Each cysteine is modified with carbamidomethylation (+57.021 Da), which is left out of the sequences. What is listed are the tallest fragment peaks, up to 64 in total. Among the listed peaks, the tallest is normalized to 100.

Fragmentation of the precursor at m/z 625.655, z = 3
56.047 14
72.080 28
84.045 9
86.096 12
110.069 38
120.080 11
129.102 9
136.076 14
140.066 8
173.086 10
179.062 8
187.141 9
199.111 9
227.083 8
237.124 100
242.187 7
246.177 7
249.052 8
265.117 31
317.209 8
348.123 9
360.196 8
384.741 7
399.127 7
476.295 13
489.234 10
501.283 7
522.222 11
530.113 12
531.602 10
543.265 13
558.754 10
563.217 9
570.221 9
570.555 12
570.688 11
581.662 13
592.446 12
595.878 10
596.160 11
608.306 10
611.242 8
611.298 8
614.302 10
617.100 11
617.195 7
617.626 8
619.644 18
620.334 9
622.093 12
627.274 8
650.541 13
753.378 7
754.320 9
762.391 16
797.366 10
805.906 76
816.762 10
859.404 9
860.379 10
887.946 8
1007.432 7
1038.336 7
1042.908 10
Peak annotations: imm V = 72.080, imm E-H2O = 84.045, imm L/I = 86.096, imm H = 110.069, imm F = 120.080, y1-H2O = 129.102, imm Y = 136.076, a2 = 237.124, y2 = 246.177, b2 = 265.117, parent-H2O³⁺ = 619.644, y13²⁺ = 762.391, y14²⁺ = 805.906, b8 = 1007.432
Likeliest peptide: TYSFEHLEHIAETAVK [0.90]
Molecular formula: C85H127N21O27 | Intensity explained: 44% | Bond coverage: 4 of 15 | Source protein: Tryptophanase (tnaA, I3R0J3)

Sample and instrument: The sample was obtained from Haloferax mediterranei ATCC 33500. Digested with trypsin. Fragmented by CID.